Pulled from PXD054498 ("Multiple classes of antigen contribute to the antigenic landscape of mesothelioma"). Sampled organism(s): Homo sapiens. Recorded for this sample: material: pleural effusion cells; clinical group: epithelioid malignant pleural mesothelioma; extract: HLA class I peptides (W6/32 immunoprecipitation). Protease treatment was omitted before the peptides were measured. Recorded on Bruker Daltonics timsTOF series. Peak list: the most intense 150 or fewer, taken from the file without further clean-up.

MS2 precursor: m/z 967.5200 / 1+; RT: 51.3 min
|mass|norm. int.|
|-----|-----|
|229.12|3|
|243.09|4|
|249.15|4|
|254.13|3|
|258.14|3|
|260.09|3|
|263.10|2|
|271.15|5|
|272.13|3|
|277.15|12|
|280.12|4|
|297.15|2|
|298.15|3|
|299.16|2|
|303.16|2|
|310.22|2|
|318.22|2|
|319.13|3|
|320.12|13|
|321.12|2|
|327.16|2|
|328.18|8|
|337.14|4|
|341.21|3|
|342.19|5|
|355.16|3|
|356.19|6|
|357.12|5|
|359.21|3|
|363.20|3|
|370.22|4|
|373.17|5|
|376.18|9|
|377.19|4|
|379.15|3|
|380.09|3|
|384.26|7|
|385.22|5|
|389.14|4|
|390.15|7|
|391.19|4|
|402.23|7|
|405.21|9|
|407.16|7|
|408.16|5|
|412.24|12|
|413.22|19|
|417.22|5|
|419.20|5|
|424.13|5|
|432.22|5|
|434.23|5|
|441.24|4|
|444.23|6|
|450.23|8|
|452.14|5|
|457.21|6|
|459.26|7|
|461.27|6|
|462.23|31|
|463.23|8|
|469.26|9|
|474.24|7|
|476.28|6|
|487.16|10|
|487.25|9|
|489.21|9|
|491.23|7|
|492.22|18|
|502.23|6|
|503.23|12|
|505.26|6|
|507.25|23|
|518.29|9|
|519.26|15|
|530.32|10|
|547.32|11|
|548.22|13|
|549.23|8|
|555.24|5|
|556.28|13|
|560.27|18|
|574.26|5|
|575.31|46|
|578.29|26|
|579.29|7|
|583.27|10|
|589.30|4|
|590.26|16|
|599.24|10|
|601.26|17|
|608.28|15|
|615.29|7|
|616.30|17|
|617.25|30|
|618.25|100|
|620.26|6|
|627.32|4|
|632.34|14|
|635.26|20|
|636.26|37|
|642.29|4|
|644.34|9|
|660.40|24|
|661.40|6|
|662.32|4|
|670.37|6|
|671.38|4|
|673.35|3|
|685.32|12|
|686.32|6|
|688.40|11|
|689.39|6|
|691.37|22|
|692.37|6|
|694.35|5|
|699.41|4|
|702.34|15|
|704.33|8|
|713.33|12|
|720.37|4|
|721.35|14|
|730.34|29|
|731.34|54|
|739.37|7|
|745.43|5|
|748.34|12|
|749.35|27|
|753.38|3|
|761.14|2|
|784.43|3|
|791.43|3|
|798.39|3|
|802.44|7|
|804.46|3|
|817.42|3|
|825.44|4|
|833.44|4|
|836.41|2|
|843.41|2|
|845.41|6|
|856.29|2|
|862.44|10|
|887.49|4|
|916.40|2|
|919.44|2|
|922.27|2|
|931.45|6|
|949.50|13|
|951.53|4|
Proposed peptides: {"YIIAGGLGGF": "99%"}
Modified residues: none
Chemical formula: C47H70N10O12
Protein match: Fatty acid synthase (FASN, P49327)
Position in protein: 1887-1896
Neutral mass: 966.513 Da
Fragment annotation:
249.15 → a2
277.15 → b2
280.12 → y3
450.23 → y5
461.27 → b4
507.25 → y6
518.29 → b5
547.32 → a6
575.31 → b6
578.29 → y7
579.29 → y7 13C
660.40 → a7
661.40 → a7 13C
670.37 → b7-H2O
671.38 → b7-H2O 13C
688.40 → b7
689.39 → b7 13C
691.37 → y8
692.37 → y8 13C
745.43 → b8
784.43 → b9-H2O
802.44 → b9
804.46 → y9
949.50 → precursor-H2O